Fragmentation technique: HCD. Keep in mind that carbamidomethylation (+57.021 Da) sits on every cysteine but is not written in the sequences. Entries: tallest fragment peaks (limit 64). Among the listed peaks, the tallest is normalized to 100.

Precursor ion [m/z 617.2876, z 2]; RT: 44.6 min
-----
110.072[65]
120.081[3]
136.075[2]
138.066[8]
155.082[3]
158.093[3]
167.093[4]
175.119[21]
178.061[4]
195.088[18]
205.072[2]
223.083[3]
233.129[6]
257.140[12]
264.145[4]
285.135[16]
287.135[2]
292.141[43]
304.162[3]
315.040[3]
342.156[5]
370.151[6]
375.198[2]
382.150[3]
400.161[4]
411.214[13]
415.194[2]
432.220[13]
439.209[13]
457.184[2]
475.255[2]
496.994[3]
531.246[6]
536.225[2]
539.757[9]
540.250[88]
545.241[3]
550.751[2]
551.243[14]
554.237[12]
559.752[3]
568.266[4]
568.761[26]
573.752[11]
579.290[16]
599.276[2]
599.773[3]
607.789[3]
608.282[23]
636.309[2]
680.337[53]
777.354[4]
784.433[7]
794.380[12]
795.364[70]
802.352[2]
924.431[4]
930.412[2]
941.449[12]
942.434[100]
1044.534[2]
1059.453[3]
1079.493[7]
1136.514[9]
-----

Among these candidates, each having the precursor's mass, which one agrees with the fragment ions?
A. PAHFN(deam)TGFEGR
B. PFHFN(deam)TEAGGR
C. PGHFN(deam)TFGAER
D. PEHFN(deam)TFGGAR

C; PGHFN(deam)TFGAER. b and y ions matched in the spectrum: 4 for A, 4 for B, 19 for C and 4 for D.

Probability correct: 99%
Interpreted peaks:
175.12 → y1
304.16 → y2
375.20 → y3
432.22 → y4
579.29 → y5
680.34 → y6
795.36 → y7
942.43 → y8
1079.49 → y9
540.25 → y9^2
1136.51 → y10
568.76 → y10^2
155.08 → b2
292.14 → b3
439.21 → b4
554.24 → b5
802.35 → b7
930.41 → b9
1059.45 → b10
158.09 → y1-NH3
287.14 → y2-NH3
415.19 → y4-NH3
777.35 → y7-H2O
924.43 → y8-H2O
531.25 → y9-H2O^2
559.75 → y10-H2O^2
536.23 → b5-H2O
264.15 → a3
411.21 → a4
608.28 → p-H2O^2
167.09 → int. GH-CO
195.09 → int. GH
257.14 → int. HF-CO
285.14 → int. HF
342.16 → int. GHF
400.16 → int. HFN(deam)
457.18 → int. GHFN(deam)
110.07 → imm(H)
120.08 → imm(F)